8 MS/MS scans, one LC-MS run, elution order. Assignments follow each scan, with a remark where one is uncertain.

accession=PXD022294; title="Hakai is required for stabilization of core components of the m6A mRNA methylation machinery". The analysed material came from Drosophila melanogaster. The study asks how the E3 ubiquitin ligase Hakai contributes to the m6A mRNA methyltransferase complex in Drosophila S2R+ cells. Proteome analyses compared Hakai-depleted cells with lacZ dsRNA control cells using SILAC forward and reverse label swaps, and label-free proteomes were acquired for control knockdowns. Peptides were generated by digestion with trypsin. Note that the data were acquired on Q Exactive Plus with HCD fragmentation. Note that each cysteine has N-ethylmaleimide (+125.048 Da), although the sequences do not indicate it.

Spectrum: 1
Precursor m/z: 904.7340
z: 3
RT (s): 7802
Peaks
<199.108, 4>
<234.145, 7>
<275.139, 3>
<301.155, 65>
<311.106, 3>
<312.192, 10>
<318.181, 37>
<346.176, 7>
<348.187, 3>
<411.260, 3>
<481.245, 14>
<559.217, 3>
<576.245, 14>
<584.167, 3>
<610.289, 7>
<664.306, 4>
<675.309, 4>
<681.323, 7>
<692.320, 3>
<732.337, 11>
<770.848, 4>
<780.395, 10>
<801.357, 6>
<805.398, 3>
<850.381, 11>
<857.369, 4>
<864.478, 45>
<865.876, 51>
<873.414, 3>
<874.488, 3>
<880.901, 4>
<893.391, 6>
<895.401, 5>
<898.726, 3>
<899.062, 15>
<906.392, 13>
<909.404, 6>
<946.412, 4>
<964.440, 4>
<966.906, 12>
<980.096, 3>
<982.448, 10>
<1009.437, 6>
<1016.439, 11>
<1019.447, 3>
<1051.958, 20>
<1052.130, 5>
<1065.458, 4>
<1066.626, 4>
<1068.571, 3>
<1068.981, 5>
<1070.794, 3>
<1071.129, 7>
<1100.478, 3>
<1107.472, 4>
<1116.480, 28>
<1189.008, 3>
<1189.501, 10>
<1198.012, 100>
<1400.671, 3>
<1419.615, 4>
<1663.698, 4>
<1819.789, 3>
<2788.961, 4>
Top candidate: (+26)-YKYEAVSDERDSAYNYGVCNSK - 80%; or other - 20%
Fragment matches:
234.145,y2+
301.155,b2-NH3+
318.181,b2+
348.187,y3+
481.245,b3+
559.217,y4-NH3+
576.245,y4+
610.289,b4+
675.309,y5+
681.323,b5+
732.337,y6+
770.848,b13++
780.395,b6+
801.357,y13++
857.369,y14-NH3++
865.876,y14++
895.401,y7+
898.726,precursor-H2O+++
899.062,precursor-NH3+++
909.404,b15++
964.440,b8-H2O+
966.906,y16++
982.448,b8+
1009.437,y8+
1016.439,y17++
1019.447,b17++
1051.958,y18++
1068.981,b18++
1107.472,y19-H2O++
1116.480,y19++
1189.008,y20-H2O++
1189.501,y20-NH3++
1198.012,y20++

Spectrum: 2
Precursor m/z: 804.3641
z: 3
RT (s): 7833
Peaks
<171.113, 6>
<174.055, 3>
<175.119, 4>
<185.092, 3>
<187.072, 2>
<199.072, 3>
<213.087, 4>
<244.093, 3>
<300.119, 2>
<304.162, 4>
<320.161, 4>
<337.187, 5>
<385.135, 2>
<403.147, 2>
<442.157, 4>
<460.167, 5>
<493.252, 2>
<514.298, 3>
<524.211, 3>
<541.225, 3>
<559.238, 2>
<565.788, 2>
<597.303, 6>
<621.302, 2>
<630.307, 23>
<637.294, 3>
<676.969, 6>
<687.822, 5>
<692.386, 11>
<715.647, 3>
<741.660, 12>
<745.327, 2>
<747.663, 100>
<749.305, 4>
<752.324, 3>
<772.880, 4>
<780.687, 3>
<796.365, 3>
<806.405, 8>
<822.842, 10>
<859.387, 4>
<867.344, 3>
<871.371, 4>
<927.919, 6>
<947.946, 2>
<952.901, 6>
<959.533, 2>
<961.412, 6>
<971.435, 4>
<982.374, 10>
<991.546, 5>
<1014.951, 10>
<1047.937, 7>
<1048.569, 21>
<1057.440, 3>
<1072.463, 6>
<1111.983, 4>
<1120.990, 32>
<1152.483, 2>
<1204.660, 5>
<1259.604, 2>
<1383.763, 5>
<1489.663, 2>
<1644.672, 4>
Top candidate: AVPDSSHLDDDERTEFPYW(kyn)K - 90%
Fragment matches:
171.113,b2+
300.119,int(PDS)
320.161,y2-NH3+
337.187,y2+
524.211,int(PDSSH)
565.788,y8++
597.303,y4+
621.302,y9-H2O++
630.307,y9++
637.294,int(PDSSHL)
687.822,y10++
745.327,y11++
747.663,y18+++
780.687,y19+++
859.387,y13++
927.919,y14++
971.435,y15++
1014.951,y16++
1072.463,y17++
1111.983,y18-H2O++
1120.990,y18++
1152.483,b11+
1259.604,y9+
1489.663,y11+

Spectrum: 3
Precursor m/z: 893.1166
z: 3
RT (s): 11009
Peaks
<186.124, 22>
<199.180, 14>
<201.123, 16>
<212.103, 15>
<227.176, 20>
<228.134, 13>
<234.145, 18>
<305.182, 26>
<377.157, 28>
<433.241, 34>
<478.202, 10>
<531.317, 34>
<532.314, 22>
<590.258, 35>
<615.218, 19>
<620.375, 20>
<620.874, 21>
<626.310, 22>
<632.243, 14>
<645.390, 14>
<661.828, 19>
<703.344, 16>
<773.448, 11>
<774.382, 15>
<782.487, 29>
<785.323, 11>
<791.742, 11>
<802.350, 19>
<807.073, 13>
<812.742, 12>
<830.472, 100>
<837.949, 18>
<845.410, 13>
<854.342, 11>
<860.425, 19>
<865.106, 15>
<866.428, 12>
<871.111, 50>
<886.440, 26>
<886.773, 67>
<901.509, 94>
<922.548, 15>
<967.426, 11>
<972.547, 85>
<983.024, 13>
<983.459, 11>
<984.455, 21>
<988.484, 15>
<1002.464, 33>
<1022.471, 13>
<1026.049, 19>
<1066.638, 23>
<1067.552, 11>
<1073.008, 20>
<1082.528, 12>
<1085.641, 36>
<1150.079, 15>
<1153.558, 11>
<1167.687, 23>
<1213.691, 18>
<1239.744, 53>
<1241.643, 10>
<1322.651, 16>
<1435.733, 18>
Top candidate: GGNAM(ox)NAGLSLPNSYQLAAGQLVQASK picked at isotope +1 - 95%
Fragment matches:
201.123,int(LS)
212.103,int(PN)
228.134,int(VQ)
234.145,y2+
305.182,y3+
433.241,y4+
532.314,y5+
590.258,int(PNSYQ)
615.218,b7-NH3+
632.243,b7+
645.390,y6+
703.344,int(PNSYQL)
773.448,y7+
785.323,b9-NH3+
802.350,b9+
830.472,y8+
837.949,y16++
886.773,precursor-H2O+++
901.509,y9+
972.547,y10+
984.455,b11-H2O+
1002.464,b11+
1085.641,y11+
1213.691,y12+

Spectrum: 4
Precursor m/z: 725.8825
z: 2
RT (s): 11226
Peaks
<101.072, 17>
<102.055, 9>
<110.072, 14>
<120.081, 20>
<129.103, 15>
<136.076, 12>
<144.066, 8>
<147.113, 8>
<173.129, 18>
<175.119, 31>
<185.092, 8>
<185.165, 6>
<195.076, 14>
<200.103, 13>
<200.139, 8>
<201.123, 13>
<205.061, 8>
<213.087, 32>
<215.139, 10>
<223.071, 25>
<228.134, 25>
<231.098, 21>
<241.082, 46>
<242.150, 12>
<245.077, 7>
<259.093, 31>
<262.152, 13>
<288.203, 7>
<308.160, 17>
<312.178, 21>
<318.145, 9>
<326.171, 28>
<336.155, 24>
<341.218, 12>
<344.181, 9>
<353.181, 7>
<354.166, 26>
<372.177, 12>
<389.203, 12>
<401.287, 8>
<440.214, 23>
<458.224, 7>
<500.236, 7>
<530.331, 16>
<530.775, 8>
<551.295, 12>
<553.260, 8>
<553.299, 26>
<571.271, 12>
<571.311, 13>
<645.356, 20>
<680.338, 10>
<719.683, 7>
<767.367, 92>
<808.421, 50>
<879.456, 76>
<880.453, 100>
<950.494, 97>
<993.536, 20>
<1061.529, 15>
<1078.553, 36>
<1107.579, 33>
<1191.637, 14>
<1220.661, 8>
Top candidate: ETLNLISEW(kyn)VSR - 90%
Fragment matches:
102.055,a1+
175.119,y1+
213.087,b2-H2O+
231.098,b2+
262.152,y2+
326.171,b3-H2O+
341.218,int(LNL)
344.181,b3+
440.214,b4-H2O+
458.224,b4+
551.295,y4+
553.299,b5-H2O+
571.311,b5+
680.338,y5+
767.367,y6+
880.453,y7+
993.536,y8+
1107.579,y9+
1220.661,y10+

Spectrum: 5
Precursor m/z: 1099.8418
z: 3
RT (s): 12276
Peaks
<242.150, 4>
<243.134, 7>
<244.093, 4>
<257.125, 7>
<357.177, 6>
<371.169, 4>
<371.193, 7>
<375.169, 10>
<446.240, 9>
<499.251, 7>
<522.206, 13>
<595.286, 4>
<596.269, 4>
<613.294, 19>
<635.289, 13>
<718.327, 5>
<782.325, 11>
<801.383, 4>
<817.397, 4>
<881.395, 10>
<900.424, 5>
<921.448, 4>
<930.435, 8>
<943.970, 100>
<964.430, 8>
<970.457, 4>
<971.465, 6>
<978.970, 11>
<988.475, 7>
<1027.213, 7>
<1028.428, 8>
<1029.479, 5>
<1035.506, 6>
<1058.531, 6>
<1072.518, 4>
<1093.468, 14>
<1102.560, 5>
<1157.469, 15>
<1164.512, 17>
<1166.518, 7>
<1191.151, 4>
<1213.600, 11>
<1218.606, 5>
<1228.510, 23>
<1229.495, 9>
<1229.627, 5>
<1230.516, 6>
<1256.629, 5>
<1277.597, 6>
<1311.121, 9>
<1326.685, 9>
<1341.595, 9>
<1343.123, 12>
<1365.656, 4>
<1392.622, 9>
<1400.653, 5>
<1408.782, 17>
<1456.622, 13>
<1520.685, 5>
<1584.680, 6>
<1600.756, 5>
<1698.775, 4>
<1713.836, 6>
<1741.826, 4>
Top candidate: LEQQNPGYKPNTTELQDLAEM(diox)VMLM(ox)CK - 50%; or LEQQNPGYKPNTTELQDLAEMVM(diox)LM(ox)CK - 40%
Same sequence; the site is what is uncertain.
Fragment matches under the best match:
243.134,b2+
357.177,int(LQD)
371.169,int(QQN)
371.193,b3+
375.169,y2+
446.240,int(PGYK)
499.251,b4+
522.206,y3+
595.286,b5-H2O+
596.269,b5-NH3+
613.294,b5+
635.289,y4+
921.448,b16++
930.435,b8+
964.430,y15++
970.457,b17-NH3++
978.970,b17++
1028.428,y7+
1035.506,b18++
1058.531,b9+
1093.468,y8-CH4SO+
1157.469,y8+
1164.512,y9-CH4SO+
1228.510,y9+
1277.597,y10-CH4SO+
1311.121,y22-CH4SO++
1341.595,y10+
1343.123,y22++
1392.622,y11-CH4SO+
1456.622,y11+
1520.685,y12-CH4SO+
1584.680,y12+
1600.756,b14+
1713.836,b15+

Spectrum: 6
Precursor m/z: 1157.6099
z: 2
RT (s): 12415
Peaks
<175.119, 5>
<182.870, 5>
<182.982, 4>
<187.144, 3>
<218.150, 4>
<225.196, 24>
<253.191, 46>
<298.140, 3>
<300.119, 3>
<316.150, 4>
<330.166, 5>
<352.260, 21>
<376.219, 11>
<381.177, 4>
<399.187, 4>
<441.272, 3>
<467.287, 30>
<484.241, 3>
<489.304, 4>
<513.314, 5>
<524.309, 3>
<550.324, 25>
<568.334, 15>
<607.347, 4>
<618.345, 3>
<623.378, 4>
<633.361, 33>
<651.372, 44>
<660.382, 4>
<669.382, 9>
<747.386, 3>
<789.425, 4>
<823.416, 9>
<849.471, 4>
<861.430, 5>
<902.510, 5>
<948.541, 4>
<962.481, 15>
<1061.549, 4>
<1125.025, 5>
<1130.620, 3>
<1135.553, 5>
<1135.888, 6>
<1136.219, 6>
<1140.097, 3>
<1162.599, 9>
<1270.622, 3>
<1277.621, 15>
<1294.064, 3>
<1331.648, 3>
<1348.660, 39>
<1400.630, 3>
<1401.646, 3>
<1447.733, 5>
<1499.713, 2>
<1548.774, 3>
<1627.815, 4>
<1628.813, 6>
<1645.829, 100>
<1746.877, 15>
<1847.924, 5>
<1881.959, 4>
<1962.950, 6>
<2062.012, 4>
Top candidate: (+26)-LLVDTTPTVADTVTNEEISAAK - 85%; or other - 15%
Fragment matches:
218.150,y2+
225.196,a2+
253.191,b2+
298.140,int(VDT-H2O)
316.150,int(VDT)
330.166,int(EIS)
352.260,b3+
376.219,y4+
467.287,b4+
484.241,int(PTVAD)
489.304,y5+
550.324,b5-H2O+
568.334,b5+
618.345,y6+
651.372,b6-H2O+
669.382,b6+
747.386,y7+
823.416,y16++
849.471,b8-H2O+
861.430,y8+
948.541,b9-H2O+
962.481,y9+
1061.549,y10+
1162.599,y11+
1277.621,y12+
1348.660,y13+
1447.733,y14+
1548.774,y15+
1627.815,y16-H2O+
1628.813,y16-NH3+
1645.829,y16+
1746.877,y17+
1847.924,y18+
1962.950,y19+
2062.012,y20+

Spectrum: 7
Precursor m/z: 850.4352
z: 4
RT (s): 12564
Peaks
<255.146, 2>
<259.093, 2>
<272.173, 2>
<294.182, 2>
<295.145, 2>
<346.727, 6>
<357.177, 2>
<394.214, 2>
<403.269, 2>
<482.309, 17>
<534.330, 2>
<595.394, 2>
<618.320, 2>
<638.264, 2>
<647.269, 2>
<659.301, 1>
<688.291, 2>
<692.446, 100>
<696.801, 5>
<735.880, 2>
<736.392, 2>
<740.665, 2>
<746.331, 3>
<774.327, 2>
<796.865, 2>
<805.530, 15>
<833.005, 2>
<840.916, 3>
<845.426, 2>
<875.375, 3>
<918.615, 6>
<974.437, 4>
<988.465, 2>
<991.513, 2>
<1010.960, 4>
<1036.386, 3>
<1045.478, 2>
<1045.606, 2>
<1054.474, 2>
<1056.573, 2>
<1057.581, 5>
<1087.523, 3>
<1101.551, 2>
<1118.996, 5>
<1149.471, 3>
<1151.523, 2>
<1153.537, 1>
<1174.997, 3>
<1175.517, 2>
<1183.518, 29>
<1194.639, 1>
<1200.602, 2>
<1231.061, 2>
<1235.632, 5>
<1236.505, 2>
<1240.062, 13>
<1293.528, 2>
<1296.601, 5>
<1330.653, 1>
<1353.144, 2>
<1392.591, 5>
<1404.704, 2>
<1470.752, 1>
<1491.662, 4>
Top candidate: DKANDTM(ox)EDISGVVTDKNASEELLLPLPLPR picked at isotope +2 - 99%
Fragment matches:
255.146,y2-NH3+
259.093,int(EE)
272.173,y2+
346.727,y6++
403.269,y7++
482.309,y4+
595.394,y5+
638.264,b12-H2O++
647.269,b12++
688.291,b13-NH3++
692.446,y6+
696.801,b13++
746.331,b14++
796.865,b15++
805.530,y7+
845.426,precursor-H2O++++
918.615,y8+
1010.960,b19++
1036.386,b9+
1045.478,b20-H2O++
1054.474,b20++
1118.996,b21++
1149.471,b10+
1174.997,b22-NH3++
1183.518,b22++
1231.061,b23-H2O++
1236.505,b11+
1240.062,b23++
1293.528,b12+
1296.601,b24++
1353.144,b25++
1392.591,b13+
1491.662,b14+

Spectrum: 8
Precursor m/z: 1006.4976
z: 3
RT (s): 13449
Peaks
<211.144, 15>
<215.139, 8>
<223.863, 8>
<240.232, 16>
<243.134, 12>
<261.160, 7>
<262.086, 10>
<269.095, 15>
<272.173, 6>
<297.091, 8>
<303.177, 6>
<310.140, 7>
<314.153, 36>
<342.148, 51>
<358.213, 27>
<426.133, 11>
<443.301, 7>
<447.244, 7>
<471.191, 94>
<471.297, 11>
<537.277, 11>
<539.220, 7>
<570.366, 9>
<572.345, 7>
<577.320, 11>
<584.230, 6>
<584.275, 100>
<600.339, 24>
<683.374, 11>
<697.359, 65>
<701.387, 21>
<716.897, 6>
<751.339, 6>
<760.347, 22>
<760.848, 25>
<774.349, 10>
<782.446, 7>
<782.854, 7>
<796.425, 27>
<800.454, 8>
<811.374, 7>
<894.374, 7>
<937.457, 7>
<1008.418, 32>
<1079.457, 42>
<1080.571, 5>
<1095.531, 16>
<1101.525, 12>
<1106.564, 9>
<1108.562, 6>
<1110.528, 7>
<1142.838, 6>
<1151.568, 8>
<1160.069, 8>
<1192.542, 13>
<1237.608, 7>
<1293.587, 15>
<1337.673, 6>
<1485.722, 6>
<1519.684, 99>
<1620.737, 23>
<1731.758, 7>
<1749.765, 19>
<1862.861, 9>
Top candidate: CLELIVPLFLETPETLANCESFQR picked at isotope +2 - 99%
Fragment matches:
211.144,int(PL)
215.139,int(TL)
243.134,int(LE)
261.160,int(LF)
303.177,y2+
314.153,a2+
342.148,b2+
358.213,int(PLF)
471.191,b3+
471.297,int(PLFL)
537.277,y4+
584.275,b4+
600.339,int(PLFLE)
697.359,b5+
701.387,int(PLFLET)
751.339,y12-H2O++
760.347,y12++
760.848,y12++ isotope
796.425,b6+
894.374,y6+
1008.418,y7+
1079.457,y8+
1101.525,y18-H2O++
1110.528,y18++
1160.069,y19++
1192.542,y9+
1293.587,y10+
1337.673,y22++
1519.684,y12+
1620.737,y13+
1731.758,y14-H2O+
1749.765,y14+
1862.861,y15+